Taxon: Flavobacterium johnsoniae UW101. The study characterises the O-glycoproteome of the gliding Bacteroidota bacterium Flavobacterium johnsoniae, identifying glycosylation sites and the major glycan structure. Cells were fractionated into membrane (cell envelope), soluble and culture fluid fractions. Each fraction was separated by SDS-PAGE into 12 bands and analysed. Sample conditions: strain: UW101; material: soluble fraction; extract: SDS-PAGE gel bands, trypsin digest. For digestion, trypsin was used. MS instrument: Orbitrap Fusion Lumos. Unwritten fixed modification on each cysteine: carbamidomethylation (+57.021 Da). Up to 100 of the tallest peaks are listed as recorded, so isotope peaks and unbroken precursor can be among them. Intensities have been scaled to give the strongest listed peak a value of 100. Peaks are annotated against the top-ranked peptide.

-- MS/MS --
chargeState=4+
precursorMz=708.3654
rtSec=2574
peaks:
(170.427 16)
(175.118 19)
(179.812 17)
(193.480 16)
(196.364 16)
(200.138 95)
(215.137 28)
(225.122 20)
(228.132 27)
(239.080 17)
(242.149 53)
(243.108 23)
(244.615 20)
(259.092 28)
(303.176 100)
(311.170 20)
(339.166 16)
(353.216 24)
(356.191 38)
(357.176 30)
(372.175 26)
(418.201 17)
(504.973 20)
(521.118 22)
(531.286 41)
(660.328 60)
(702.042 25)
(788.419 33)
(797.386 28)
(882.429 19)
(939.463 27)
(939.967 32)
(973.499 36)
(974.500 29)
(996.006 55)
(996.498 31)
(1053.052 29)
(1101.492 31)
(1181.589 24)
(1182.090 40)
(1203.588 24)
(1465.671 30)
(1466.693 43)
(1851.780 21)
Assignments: 175.118 y1 +R | 303.176 y3 +GA | 418.201 y4 +D | 531.286 y5 +I | 660.328 y6 +E | 788.419 y7 +K | 973.499 y9 +GQ | 1203.588 y11 +TE | 1465.671 y13 +DF | 797.386 y14++ +K | 939.463 y17++ +NGI | 996.006 y18++ +L | 702.042 y19+++ +L | 1181.589 y21++ +EE | 242.149 b2 +IQ | 356.191 b3 +N | 225.122 b2-NH3 | 339.166 b3-NH3 | 200.138 int NI-CO | 228.132 int NI | 243.108 int QN | 259.092 int EE | 357.176 int NIE | 372.175 int IEE | 939.967 y17++ iso1 | 974.500 y9 iso1 | 1182.090 y21++ iso1
Plausible peptides:
* IQNIEELLNGIKDFTEGQKEIDGAR | 99%
Chemical formula: C122H200N34O43; Calculated monoisotopic mass: 2829.4509 Da; Share of listed intensity explained: 71%; From protein: DNA 3'-5' helicase (Fjoh_2924, A5FFS5); Observed mass: 2829.432 Da; Residues whose order the peaks leave open: I1-Q2, N9-I11, D13-F14, T15-E16, G17-Q18, G23-A24